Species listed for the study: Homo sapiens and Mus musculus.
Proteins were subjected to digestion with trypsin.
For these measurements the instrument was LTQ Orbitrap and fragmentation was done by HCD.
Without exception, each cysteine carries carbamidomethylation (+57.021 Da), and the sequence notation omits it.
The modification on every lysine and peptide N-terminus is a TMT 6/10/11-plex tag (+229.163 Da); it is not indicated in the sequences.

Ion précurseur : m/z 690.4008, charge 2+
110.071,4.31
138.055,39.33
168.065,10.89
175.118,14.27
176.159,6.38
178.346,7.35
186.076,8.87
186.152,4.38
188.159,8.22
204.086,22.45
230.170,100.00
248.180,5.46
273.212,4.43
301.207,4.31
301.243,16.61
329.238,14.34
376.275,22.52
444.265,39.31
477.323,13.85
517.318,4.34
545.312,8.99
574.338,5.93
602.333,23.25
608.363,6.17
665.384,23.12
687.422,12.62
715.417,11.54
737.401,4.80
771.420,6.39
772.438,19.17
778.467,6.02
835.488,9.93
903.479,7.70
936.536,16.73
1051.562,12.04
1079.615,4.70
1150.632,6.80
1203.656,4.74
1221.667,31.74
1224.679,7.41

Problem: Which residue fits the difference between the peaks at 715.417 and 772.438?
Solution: The gap amounts to 57.021; the matching residue is glycine (G) at residue mass 57.021.

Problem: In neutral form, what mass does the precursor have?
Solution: It is 1378.787 Da, since (m/z − 1.00728) × 2 gives that value.

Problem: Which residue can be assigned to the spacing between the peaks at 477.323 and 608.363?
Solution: The match is methionine (M): gap 131.040, residue mass 131.040.

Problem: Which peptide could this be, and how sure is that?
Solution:
- VDTGIGMTK, probability 0.99

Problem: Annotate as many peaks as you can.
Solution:
- 230.17: cleaved tag
- 444.27: b2
- 602.33: b4
- 665.38: y4
- 376.28: y1
- 772.44: b6
- 936.54: y7
- 301.24: a1
- 329.24: b1
- 477.32: y2
- 687.42: a5
- 1051.56: y8
- 715.42: b5
- 835.49: y6
- 545.31: b3
- 903.48: b7
- 608.36: y3
- 778.47: y5
- 574.34: a4
- 517.32: a3

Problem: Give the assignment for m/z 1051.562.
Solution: m/z 1051.562 is labelled y8, which refers to the last 8 residues (DTGIGMTK), charge 1+.